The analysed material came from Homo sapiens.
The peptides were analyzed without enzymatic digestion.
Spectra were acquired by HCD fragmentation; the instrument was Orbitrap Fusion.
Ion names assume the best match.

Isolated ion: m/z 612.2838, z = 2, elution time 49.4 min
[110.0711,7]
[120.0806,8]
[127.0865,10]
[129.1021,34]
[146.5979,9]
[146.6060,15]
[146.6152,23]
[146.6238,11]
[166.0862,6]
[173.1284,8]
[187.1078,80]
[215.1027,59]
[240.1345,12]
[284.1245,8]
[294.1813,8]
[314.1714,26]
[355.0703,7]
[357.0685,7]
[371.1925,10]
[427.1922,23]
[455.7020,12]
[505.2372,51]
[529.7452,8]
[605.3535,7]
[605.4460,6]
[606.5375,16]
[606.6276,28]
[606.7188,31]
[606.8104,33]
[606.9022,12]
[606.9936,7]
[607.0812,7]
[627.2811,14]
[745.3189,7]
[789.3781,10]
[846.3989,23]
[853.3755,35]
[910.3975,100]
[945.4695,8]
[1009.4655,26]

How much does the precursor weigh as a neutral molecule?
That works out to 1222.553 Da: (m/z − 1.00728) × 2.

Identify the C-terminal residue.
Phenylalanine (F)

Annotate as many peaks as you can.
[(166.0862, "y1 +F"), (294.1813, "y2 +K"), (627.2811, "y5 +GM(+15.99)E"), (853.3755, "y7 +PE"), (427.1922, "y7^2+"), (910.3975, "y8 +G"), (455.7020, "y8^2+"), (1009.4655, "y9 +V"), (505.2372, "y9^2+"), (215.1027, "b2 +DV"), (314.1714, "b3 +V"), (371.1925, "b4 +G"), (529.7452, "b10^2+"), (789.3781, "y7-64"), (846.3989, "y8-64"), (945.4695, "y9-64"), (187.1078, "a2"), (284.1245, "int(GPE)"), (120.0806, "imm(F)")]

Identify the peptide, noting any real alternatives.
DVVGPEGM(+15.99)EKF
How sure: 99%

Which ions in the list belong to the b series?
b2, b3, b4 and b10.

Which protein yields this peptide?
DCN1-like protein 4 (DCUN1D4, Q92564), residues 118 to 128.